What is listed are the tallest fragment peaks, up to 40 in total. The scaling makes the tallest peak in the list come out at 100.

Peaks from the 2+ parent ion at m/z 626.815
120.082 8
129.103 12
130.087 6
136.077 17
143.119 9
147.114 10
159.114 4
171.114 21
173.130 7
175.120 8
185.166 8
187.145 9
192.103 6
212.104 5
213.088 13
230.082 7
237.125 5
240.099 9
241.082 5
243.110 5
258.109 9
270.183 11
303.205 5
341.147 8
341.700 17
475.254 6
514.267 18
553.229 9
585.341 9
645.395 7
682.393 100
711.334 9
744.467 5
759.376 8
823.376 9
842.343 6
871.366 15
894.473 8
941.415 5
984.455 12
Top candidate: QETPDPPEALR (prob. 99%)
PTMs: none
Molecular formula: C53H85N15O20
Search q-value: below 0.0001
Residues whose order the peaks leave open: Q1-E2, P4-D5, P7-L10
Fragment matches:
120.082 8 n/a
129.103 12 n/a
130.087 6 n/a
136.077 17 n/a
143.119 9 n/a
147.114 10 n/a
159.114 4 n/a
171.114 21 n/a
173.130 7 n/a
175.120 8 y1+
185.166 8 n/a
187.145 9 n/a
192.103 6 n/a
212.104 5 n/a
213.088 13 PD internal
230.082 7 n/a
237.125 5 n/a
240.099 9 b2-H2O+
241.082 5 b2-NH3+
243.110 5 n/a
258.109 9 b2+
270.183 11 n/a
303.205 5 n/a
341.147 8 b3-H2O+
341.700 17 y6++
475.254 6 n/a
514.267 18 n/a
553.229 9 b5-H2O+
585.341 9 y5+
645.395 7 n/a
682.393 100 y6+
711.334 9 n/a
744.467 5 n/a
759.376 8 n/a
823.376 9 n/a
842.343 6 n/a
871.366 15 n/a
894.473 8 y8+
941.415 5 n/a
984.455 12 n/a

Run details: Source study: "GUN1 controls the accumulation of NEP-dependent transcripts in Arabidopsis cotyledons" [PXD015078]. Species sampled: Arabidopsis thaliana. The sample: strain: Col-0; genotype: wild type; material: seedlings (cotyledons); treatment: lincomycin; time: 6 days after sowing; extract: soluble protein fraction. The peptides result from digestion with trypsin. The instrument was Q Exactive.